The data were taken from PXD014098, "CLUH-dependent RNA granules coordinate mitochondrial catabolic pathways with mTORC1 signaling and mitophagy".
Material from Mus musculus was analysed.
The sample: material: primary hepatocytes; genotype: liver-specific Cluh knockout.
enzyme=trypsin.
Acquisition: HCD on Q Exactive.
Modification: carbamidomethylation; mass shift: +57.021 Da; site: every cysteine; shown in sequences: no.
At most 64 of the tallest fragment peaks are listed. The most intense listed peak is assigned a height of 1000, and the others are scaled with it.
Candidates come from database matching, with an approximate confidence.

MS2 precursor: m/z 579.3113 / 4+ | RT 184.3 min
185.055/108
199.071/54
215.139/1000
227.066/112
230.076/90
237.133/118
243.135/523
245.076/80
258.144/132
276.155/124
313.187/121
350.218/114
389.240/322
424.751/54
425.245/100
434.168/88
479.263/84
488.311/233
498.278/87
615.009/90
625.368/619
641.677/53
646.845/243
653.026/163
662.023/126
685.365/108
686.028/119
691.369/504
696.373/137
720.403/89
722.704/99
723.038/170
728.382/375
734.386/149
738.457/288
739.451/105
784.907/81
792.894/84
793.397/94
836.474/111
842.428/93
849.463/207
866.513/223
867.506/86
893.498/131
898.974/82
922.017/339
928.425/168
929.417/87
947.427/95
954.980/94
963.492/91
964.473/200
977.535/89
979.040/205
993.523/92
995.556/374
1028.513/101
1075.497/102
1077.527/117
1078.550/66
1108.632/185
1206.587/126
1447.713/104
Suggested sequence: IEDNGNFRLFLEQIHVLEK - almost certain, 99%
Chemical formula: C105H164N28O31
Calculated monoisotopic mass: 2313.2117 Da
Mass error: +1.9 ppm
Matched intensity: 68%
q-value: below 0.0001
Measured neutral mass: 2313.216 Da
Order not fixed by the main ion series: F7-F10, E18-K19
Matched peaks:
m/z 215.139: a2
m/z 227.066: internal ED-H2O
m/z 230.076: internal DN
m/z 237.133: internal HV
m/z 243.135: b2
m/z 245.076: internal ED
m/z 258.144: y2-H2O
m/z 276.155: y2
m/z 313.187: y5++
m/z 350.218: internal IHV
m/z 389.240: y3
m/z 424.751: y7-H2O++
m/z 425.245: y7-NH3++
m/z 479.263: internal HVLE
m/z 488.311: y4
m/z 498.278: y8++
m/z 615.009: y15+++
m/z 625.368: y5
m/z 653.026: y16+++
m/z 691.369: y17+++
m/z 734.386: y18+++
m/z 738.457: y6
m/z 836.474: y13++
m/z 866.513: y7
m/z 893.498: y14++
m/z 922.017: y15++
m/z 928.425: b8-H2O
m/z 929.417: b8-NH3
m/z 954.980: b16-NH3++
m/z 963.492: b16++
m/z 977.535: y8-H2O
m/z 979.040: y16++
m/z 995.556: y8
m/z 1108.632: y9
m/z 1206.587: b10